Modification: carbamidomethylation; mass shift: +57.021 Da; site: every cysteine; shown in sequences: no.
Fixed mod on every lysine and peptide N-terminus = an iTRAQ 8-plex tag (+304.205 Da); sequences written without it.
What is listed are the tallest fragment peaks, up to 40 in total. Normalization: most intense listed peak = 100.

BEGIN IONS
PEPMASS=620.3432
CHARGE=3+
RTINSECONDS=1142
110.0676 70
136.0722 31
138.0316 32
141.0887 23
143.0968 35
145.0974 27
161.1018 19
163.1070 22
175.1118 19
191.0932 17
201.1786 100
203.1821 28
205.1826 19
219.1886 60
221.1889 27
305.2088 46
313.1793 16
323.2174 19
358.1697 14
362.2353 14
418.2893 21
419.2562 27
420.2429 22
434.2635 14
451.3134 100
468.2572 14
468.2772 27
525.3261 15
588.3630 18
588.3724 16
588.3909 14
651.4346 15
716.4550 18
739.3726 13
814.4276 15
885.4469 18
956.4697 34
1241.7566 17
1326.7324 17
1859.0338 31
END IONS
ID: YMSQAAMAIHK
Certainty: secure, 99%
Modifications: only the fixed ones
Formula: C68[13C]14H135N21[15N]2O21S2
Calculated mass: 1858.0055 Da
Matched intensity: 31%
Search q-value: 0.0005
From protein: Glycoside hydrolase family 5 domain-containing protein (Ahy_A02g005385, A0A445E6U9)
Protein's organism: Arachis hypogaea
Stretches of unproven order: M2-A5, M7-I9
Annotated peaks: 451.3134 is y_1+, 588.3724 is y_2+, 468.2772 is b_1+, 885.4469 is b_5+, 956.4697 is b_6+, 110.0676 is imm(H), 136.0722 is imm(Y), 305.2088 is intact tag

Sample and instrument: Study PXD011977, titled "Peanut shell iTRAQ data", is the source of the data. Derived from Arachis hypogaea. Recorded for this sample: run type: fraction series; material: shell; extract: high-pH reversed-phase peptide fraction; itraq channels: mixed treatment conditions. Proteins were proteolysed with trypsin. Spectra from TripleTOF 5600.